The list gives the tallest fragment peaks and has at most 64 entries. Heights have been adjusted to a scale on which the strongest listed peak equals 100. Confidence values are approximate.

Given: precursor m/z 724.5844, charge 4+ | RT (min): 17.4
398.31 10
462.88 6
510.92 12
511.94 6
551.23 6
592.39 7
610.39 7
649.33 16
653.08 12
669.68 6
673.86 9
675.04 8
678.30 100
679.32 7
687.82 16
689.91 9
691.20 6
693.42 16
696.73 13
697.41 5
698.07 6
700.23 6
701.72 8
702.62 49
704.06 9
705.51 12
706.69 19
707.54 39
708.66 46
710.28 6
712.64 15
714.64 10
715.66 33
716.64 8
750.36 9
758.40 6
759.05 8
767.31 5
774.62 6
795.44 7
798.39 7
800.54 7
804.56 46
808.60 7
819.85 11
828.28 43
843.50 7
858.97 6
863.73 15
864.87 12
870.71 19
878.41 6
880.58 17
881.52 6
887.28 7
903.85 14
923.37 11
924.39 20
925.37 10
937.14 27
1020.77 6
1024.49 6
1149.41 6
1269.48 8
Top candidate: ADVQAHGEGQEFKTTC[Carbamidomethyl]LVDEEEM[Oxidation]KK (confidence 0.99)
Mods: carbamidomethylation on C16 and oxidation on M23
Theoretical neutral mass: 2894.3062 Da
Precursor mass error: +0.8 ppm
Bond coverage: 10 of 24
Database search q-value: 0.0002
Neutral mass: 2894.308 Da
Identified fragments: y20+++ at 804.56, y21+++ at 828.28, b17++ at 937.14, y7 at 924.39, b16++ at 880.58, y23+++ at 903.85, y17+++ or b19+++ at 696.73, y7 isotope at 925.37, y19+++ at 759.05, b12 at 1269.48, b15++ at 800.54, y7++ at 462.88, y4 at 551.23

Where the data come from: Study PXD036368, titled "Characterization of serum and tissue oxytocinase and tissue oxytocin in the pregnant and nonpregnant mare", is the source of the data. The sample was prepared from Equus caballus. Tissue homogenized in RIPA buffer, SDS-PAGE, gel bands excised, in-gel trypsin digestion; nanoLC on PepMap C18 with a 60 min gradient, Orbitrap Fusion positive mode, DDA with CID ion-trap MS/MS. Peptides were produced with trypsin as the protease. Mass spectrometer used: Orbitrap Fusion. Fragments were measured at unit resolution, so match them within 0.5 m/z.